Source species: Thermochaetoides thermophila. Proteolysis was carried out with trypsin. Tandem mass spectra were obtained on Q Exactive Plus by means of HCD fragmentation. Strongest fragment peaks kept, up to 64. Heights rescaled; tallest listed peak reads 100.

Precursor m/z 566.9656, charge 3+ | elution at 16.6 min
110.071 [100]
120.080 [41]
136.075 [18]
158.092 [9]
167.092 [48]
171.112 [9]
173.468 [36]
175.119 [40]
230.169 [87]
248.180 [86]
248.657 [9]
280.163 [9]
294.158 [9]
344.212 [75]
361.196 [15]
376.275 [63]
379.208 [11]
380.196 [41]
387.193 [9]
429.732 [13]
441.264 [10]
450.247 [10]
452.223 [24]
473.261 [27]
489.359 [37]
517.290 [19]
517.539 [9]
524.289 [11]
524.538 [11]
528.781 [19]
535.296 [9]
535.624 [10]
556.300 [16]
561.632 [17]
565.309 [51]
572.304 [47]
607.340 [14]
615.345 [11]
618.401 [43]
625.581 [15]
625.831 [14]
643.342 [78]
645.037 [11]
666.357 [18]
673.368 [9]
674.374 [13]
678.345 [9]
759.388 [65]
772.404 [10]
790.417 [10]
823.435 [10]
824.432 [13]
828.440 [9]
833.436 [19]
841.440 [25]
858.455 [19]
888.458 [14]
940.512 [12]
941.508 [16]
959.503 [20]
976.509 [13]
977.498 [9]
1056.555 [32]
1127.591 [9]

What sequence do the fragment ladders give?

Charge 3+ and m/z 566.9656 put the neutral mass of the precursor at 1697.875 Da.

We read the y series from the C-terminus, starting from water plus a proton (19.018):
y1 175.119: +156.101 = R
y3 452.223: +277.104 = a mass that would fit N + Y
y4 565.309: +113.086 = L/I
y5 759.388: +194.079 = H(+57.02)
y6 858.455: +99.067 = V
y7 959.503: +101.048 = T
y8 1056.555: +97.052 = P
y9 1127.591: +71.036 = A
The whole peptide (MH+) lies 571.29 above the last y ion, matching an unresolved gap

With a proton (1.007) as the starting point, the b ladder from the N-terminus reads:
b1 344.212: +343.205 = N with the terminal +229.16
b2 441.264: +97.052 = P
b3 572.304: +131.040 = M
b4 643.342: +71.038 = A
b6 841.440: +198.098 = a mass that would fit P + T
b7 940.512: +99.072 = V

Combined: (tmt)-NPMAPTVH(cam)L<277.104>R. These steps give only the mass of each gap. Leu and Ile weigh the same, so both are written L.

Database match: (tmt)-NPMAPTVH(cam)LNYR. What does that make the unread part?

NY weighs 277.106, for the gap of 277.104.
Total: 1697.887 Da calculated, 1697.875 Da from the precursor.

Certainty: 0.90
What each peak is: 110.071: immonium H, 136.075: immonium Y, 158.092: y1-NH3, 175.119: y1, 230.169: intact tag, 344.212: b1, 380.196: y5 2+, 429.732: y6 2+, 441.264: b2, 452.223: y3, 528.781: y8 2+, 565.309: y4, 572.304: b3, 615.345: a4, 643.342: b4, 678.345: y11 2+, 759.388: y5, 823.435: b6-H2O, 841.440: b6, 858.455: y6, 940.512: b7, 959.503: y7, 1056.555: y8, 1127.591: y9